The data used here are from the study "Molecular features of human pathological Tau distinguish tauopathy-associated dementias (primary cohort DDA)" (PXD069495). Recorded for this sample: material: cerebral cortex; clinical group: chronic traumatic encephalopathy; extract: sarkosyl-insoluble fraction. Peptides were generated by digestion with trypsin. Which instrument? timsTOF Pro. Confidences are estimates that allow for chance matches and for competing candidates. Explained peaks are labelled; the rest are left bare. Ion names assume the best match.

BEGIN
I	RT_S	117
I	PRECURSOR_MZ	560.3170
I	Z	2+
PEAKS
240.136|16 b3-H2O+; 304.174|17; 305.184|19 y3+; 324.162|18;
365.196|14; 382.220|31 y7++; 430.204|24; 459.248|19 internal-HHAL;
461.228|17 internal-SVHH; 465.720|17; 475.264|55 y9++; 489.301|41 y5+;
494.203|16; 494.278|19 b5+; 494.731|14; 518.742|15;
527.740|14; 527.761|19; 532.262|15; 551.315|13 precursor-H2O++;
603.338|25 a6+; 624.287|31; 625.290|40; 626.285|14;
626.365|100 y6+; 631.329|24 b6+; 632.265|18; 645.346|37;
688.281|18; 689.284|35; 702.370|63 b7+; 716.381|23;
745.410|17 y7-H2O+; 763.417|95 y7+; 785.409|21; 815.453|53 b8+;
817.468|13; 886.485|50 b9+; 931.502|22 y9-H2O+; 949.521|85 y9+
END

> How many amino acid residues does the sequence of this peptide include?
It has 11 residues.

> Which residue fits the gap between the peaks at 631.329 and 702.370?
The match is alanine (A): gap 71.041, residue mass 71.037.

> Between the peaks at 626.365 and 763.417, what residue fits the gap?
Delta = 137.052; match: histidine (H) (residue mass 137.059).

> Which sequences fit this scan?
AVSVHHALASK 0.99

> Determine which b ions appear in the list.
b5, b6, b7, b8 and b9.

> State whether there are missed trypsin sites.
No missed cleavages.

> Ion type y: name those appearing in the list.
y3, y5, y6, y7 and y9.